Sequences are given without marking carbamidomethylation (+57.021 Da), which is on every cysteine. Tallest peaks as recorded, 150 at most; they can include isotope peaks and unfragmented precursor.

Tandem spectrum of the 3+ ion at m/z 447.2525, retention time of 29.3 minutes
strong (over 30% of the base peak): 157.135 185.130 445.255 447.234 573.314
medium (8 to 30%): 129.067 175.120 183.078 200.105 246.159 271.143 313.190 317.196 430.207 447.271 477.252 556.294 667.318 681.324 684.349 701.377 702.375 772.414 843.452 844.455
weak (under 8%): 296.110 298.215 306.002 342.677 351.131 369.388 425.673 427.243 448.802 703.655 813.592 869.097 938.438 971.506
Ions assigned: a2 (157.135), y1 (175.120), b2 (185.130), int AQ (200.105), y2 (246.159), int AQA (271.143), b3 (298.215), int LAQ (313.190), y3 (317.196), y6-NH3++ (342.677), y4-H2O (427.243), y4 (445.255), y5-NH3 (556.294), y5 (573.314), y6-NH3 (684.349), y6 (701.377), y6 13C (702.375), y7 (772.414), y8 (843.452), y8 13C (844.455), y9 (971.506)
Best candidate: ALLAQAAQQQAAR
Confidence: 0.99
Alternative assignments: none
Theoretical neutral mass: 1338.7368 Da | Precursor mass error: -0.8 ppm | Cleavages seen: 11 of 12 | Observed mass: 1338.736 Da

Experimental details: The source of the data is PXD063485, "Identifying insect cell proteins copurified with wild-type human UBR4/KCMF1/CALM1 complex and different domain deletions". Taxon: Trichoplusia ni. The peptides come from proteins digested with trypsin. Spectra were acquired by HCD fragmentation; the instrument was Orbitrap Exploris 480.